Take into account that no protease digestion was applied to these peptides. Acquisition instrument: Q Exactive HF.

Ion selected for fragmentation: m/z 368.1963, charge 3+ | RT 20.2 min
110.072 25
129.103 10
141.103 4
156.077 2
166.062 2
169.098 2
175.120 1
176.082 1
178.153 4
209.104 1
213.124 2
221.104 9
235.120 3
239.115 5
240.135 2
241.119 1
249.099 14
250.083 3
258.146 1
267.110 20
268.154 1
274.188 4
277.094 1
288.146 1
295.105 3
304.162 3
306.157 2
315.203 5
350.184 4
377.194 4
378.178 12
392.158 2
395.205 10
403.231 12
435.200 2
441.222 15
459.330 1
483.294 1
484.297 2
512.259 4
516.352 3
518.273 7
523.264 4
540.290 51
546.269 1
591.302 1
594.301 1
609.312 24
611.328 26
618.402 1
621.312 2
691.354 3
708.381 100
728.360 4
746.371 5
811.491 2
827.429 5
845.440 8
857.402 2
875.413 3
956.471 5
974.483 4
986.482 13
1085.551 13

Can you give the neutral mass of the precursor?
Result 1101.567 Da; calc: (m/z − 1.00728) × 3.

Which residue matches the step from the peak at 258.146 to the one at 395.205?
Gap: 137.059 | Match: histidine (H) | Residue mass: 137.059

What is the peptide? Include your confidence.
* KEHPAHERV, 99%

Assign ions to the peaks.
110.07 [immonium H]; 141.10 [internal PA-28]; 169.10 [internal PA]; 209.10 [internal AH]; 235.12 [internal HP]; 239.12 [internal EH-28]; 240.14 [b2-18]; 241.12 [b2-17]; 249.10 [internal EH-18]; 258.15 [b2]; 267.11 [internal EH]; 274.19 [y2]; 306.16 [internal HPA]; 377.19 [b3-18]; 378.18 [b3-17]; 395.21 [b3]; 403.23 [y3]; 435.20 [internal EHPA]; 523.26 [y4-17]; 540.29 [y4]; 546.27 [b5-17]; 591.30 [internal PAHER]; 594.30 [y5-17]; 611.33 [y5]; 691.35 [y6-17]; 708.38 [y6]; 827.43 [y7-18]; 845.44 [y7]; 956.47 [y8-18]; 974.48 [y8]